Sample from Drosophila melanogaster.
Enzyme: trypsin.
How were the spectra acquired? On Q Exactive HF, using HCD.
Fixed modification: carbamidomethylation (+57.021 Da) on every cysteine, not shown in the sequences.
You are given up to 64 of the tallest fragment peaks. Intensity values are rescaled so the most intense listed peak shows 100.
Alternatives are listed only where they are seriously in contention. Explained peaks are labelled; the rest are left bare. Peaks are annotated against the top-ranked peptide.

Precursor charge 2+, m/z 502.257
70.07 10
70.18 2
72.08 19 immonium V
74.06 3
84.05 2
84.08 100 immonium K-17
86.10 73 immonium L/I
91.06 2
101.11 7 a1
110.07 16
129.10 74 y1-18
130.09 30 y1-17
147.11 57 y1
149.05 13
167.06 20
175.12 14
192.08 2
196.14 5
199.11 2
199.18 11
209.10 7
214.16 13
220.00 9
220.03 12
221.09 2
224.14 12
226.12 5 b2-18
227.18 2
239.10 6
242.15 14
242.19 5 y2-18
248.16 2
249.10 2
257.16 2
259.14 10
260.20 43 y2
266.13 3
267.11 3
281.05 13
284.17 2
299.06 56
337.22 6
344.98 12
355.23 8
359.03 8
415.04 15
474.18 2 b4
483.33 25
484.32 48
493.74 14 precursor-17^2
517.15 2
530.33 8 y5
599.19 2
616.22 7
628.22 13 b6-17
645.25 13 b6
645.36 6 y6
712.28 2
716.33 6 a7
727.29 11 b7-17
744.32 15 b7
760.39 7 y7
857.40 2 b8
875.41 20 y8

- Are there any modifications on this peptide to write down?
  No, there is none to report.

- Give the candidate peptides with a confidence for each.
  KDDDGNVIK
ID confidence: 99%
Alternatives: none found